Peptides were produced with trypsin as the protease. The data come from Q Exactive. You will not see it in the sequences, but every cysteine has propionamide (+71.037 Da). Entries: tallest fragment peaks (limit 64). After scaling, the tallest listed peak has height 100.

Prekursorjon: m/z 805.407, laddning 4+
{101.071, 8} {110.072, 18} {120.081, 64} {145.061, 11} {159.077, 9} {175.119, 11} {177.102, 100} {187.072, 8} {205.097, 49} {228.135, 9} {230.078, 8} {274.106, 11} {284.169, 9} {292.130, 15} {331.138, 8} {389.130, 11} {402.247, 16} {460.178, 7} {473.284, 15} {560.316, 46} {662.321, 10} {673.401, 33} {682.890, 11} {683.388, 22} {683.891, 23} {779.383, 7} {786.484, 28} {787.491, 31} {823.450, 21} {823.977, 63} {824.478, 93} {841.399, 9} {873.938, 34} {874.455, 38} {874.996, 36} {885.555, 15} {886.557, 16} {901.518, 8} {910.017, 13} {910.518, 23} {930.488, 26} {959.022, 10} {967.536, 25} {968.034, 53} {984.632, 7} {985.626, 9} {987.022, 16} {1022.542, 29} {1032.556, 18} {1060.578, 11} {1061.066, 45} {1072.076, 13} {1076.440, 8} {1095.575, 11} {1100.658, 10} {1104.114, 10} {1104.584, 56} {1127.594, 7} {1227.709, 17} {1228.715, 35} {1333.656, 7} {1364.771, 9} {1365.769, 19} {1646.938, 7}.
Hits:
1) GTNDSGSTEVQVALLTAQINHLQGHFSEHK | 90%
Formula: C137H216N42O48
Calculated monoisotopic mass: 3217.5752 Da
Share of listed intensity explained: 18%
Backbone bonds with an ion: 9 of 29
Stretches of unproven order: G1-T2, N3-Q11, T16-I19, N20-Q23, G24-E28, H29-K30
Identified fragments: {"284.17": "y2", "841.40": "y7", "1333.66": "y11", "873.94": "y15^2", "930.49": "y16^2", "987.02": "y17^2", "1022.54": "y18^2", "1072.08": "y19^2", "159.08": "b2", "1076.44": "b11", "779.38": "y13-NH3^2", "1127.59": "y20-NH3^2", "101.07": "immonium Q", "110.07": "immonium H", "120.08": "immonium F"}
Likely also present: GFSGEDATPALHGADVVLISAGVAR (3+, m/z 804.09): y1 175.12, b2 205.10, b3 292.13, y4 402.25, y5 473.28, y6 560.32, y7 673.40, y8 786.48, y9 885.56, y13 1227.71, y14 1364.77